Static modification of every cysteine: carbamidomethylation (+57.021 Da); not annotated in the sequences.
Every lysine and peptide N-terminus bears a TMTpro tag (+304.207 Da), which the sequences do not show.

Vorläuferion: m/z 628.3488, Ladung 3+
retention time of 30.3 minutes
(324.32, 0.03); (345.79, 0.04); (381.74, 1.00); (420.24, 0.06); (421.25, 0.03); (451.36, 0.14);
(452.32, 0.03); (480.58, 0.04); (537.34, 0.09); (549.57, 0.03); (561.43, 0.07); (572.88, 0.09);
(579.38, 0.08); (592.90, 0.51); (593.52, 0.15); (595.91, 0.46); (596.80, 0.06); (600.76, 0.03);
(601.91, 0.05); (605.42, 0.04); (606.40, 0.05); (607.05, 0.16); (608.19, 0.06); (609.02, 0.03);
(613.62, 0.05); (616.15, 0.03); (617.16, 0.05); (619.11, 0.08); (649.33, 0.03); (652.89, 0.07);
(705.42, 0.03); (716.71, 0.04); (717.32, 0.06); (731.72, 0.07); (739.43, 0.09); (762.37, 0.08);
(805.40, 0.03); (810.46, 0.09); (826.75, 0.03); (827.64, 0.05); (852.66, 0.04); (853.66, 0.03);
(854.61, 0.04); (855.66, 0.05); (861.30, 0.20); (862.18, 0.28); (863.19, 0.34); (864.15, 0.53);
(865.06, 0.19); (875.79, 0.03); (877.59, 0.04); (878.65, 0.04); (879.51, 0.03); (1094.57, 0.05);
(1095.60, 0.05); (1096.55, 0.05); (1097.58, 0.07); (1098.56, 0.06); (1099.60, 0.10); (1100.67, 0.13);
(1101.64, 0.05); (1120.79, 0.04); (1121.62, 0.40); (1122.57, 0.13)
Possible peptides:
  RGEDPTIACQK - 99%
Formula: C67[13C]14H137N19[15N]4O25S | Theoretical neutral mass: 1882.0228 Da | Mass error: +1.0 ppm | Bond coverage: 5 of 10 | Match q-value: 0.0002 | Protein: N(4)-(beta-N-acetylglucosaminyl)-L-asparaginase (AGA, P20933) | Residues: 278-288
Marked peaks: 451.36 is y1+, 579.38 is y2+, 739.43 is y3+, 810.46 is y4+, 1121.62 is y7+, 762.37 is b4+, 381.74 is b4++, 537.34 is b7++, 572.88 is b8++, 652.89 is b9++, 452.32 is y1+ 13C, 1122.57 is y7+ 13C

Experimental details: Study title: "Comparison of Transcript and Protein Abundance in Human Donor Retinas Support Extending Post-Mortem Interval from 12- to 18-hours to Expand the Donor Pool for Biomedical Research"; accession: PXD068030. Source species: Homo sapiens. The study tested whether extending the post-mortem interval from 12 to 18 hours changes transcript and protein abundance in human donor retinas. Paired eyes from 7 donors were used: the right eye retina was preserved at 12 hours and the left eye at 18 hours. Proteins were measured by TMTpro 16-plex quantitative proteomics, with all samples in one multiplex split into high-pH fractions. Experimental condition: material: retina (macular punch inferior to fovea); mixed in multiplex: post-mortem interval 12 h and 18 h, 7 donors; fraction: high pH fraction 21% acetonitrile. enzyme=trypsin. MS instrument: Orbitrap Eclipse | fragmentation: CID. MS2 resolution: low (0.5 m/z tolerance).